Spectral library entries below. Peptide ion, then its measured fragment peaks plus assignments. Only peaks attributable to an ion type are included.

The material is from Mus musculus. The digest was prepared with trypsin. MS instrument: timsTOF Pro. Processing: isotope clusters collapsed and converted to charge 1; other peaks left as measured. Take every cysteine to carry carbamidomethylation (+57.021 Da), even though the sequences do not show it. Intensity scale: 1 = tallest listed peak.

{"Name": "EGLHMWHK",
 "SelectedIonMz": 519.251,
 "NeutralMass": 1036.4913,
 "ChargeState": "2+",
 "MZ": [284.172, 369.679, 419.203, 454.733, 470.246, 540.256, 550.240, 568.253, 601.289, 736.315, 738.349, 754.333, 851.434, 891.383],
 "intensity": [0.283, 0.738, 0.235, 0.258, 0.618, 0.560, 0.391, 1.000, 0.840, 0.689, 0.967, 0.129, 0.410, 0.206],
 "annotation": ["y2", "y5^2", "b4-H2O", "y7^2", "y3", "a5", "b5-H2O", "b5", "y4", "b6-H2O", "y5", "b6", "y6", "b7"]}
How sure: high, 99%

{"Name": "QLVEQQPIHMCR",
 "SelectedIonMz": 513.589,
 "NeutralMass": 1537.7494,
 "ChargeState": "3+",
 "MZ": [302.130, 318.119, 335.145, 348.203, 357.179, 452.259, 466.186, 586.219, 603.248, 708.364, 709.350, 716.331, 813.385, 924.425, 941.437, 1069.520],
 "intensity": [0.193, 0.096, 0.179, 0.105, 0.106, 0.089, 0.535, 0.159, 1.000, 0.226, 0.151, 0.448, 0.911, 0.094, 0.183, 0.078],
 "annotation": ["y4^2", "y2-NH3", "y2", "PIH internal", "VEQ internal", "b4-H2O", "y3", "y4-NH3", "y4", "b6-H2O", "b6-NH3", "y5", "y6", "y7-NH3", "y7", "y8"]}
How sure: high, 99%